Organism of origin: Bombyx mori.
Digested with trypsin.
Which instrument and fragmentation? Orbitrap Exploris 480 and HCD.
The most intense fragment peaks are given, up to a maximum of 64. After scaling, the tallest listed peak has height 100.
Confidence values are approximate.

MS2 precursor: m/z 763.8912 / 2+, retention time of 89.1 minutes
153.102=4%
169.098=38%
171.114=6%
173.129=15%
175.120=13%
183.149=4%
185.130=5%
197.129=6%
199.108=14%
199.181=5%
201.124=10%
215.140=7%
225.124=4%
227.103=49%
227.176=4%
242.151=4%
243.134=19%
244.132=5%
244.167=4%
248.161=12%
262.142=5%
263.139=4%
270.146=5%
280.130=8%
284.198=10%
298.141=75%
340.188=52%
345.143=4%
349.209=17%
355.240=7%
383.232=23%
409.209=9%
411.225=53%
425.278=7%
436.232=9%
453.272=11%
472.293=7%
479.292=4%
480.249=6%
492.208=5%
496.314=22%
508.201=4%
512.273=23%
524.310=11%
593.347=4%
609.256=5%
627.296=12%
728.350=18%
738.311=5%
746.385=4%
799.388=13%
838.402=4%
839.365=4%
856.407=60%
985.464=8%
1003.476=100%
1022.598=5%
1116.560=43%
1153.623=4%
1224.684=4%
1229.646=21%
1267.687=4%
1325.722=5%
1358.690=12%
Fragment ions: 169.098 = b2 | 199.108 = int(PE-28) | 199.181 = int(LI-28) | 215.140 = int(EL-28) | 225.124 = int(EL-18) | 227.103 = int(PE) | 227.176 = int(LI) | 243.134 = int(EL) | 248.161 = y2 | 270.146 = a3 | 280.130 = b3-18 | 298.141 = b3 | 340.188 = int(PEL) | 345.143 = int(GATD) | 349.209 = y3 | 383.232 = a4 | 411.225 = b4 | 453.272 = int(PELI) | 496.314 = a5 | 512.273 = y4 | 524.310 = b5 | 627.296 = y5 | 728.350 = y6 | 799.388 = y7 | 838.402 = y8-18 | 856.407 = y8 | 985.464 = y9-18 | 1003.476 = y9 | 1116.560 = y10 | 1229.646 = y11 | 1358.690 = y12
Candidates: {"APELIFGATDYTTK": 0.99}
PTMs: none; Molecular formula: C70H107N15O23; Error: +0.9 ppm; Intensity explained: 79%; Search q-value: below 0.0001; Observed mass: 1525.768 Da